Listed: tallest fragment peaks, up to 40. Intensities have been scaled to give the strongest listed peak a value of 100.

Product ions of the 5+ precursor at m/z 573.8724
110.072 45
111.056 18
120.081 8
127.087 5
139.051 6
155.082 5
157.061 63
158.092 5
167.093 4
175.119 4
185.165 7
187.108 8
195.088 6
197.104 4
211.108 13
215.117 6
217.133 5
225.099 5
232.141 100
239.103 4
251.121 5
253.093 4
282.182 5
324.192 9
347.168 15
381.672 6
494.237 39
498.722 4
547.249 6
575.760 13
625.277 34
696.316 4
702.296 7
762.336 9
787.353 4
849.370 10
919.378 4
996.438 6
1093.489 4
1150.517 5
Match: [Acetyl]-VLC[Carbamidomethyl]VQIAGLC[Carbamidomethyl]HDLGHGPFSHMFDGR (90%)
Molecular formula: C125H189N37O35S3
Theoretical neutral mass: 2864.3309 Da
Mass error: -1.8 ppm
Protein match: Deoxynucleoside triphosphate triphosphohydrolase SAMHD1 (SAMHD1, Q9Y3Z3)
Residues: 196-220
Species: Homo sapiens
Neutral mass: 2864.326 Da
Residues whose order the peaks leave open: V1-H15
Annotated peaks: 175.119: y(1) +R; 232.141: y(2) +G; 347.168: y(3) +D; 494.237: y(4) +F; 625.277: y(5) +M; 762.336: y(6) +H; 381.672: y(6)^2; 849.370: y(7) +S; 996.438: y(8) +F; 498.722: y(8)^2; 1093.489: y(9) +P; 547.249: y(9)^2; 1150.517: y(10) +G; 575.760: y(10)^2; 158.092: y(1)-NH3; 215.117: y(2)-NH3; 127.087: internal GP-CO; 155.082: internal GP; 167.093: internal GH-CO; 195.088: internal GH; 197.104: internal SH-CO; 225.099: internal SH; 253.093: internal HD; 110.072: imm(H); 120.081: imm(F)

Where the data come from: Sample source (organism): Homo sapiens. The experiment used HCD for fragmentation.